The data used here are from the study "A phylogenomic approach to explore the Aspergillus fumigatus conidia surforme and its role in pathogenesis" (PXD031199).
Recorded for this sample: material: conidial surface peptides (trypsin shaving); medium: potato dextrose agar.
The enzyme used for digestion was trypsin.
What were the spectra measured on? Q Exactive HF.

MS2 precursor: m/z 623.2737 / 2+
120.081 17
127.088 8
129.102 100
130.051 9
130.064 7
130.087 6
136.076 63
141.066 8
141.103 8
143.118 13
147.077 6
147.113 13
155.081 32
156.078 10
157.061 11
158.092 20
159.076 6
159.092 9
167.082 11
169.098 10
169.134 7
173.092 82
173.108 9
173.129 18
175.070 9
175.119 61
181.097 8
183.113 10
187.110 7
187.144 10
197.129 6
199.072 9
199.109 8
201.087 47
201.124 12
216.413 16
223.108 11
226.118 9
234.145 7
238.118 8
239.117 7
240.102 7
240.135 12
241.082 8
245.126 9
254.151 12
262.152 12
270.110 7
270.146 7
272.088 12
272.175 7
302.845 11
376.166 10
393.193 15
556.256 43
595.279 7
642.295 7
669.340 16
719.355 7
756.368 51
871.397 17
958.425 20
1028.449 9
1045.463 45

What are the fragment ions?
175.119 = y1 | 262.152 = y2 | 393.193 = y3 | 556.256 = y4 | 669.340 = y5 | 756.368 = y6 | 871.397 = y7 | 958.425 = y8 | 1045.463 = y9 | 201.087 = b2 | 158.092 = y1-NH3 | 245.126 = y2-NH3 | 376.166 = y3-NH3 | 270.110 = b3-H2O | 173.092 = a2 | 147.077 = int(SS-CO) | 157.061 = int(SS-H2O) | 173.129 = int(SL-CO) | 175.070 = int(SS) | 183.113 = int(SL-H2O) | 201.124 = int(SL) | 136.076 = imm. Y

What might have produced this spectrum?
AESSDSLYMSR [very high]

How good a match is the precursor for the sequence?
Theoretical m/z = 623.2744, thus error = -1.2 ppm.

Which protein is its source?
Isoflavone reductase-like protein (Aud_005953, A0A8E0V0K6, Aspergillus udagawae), residues 349 to 359; number of other genes with the same peptide: 4.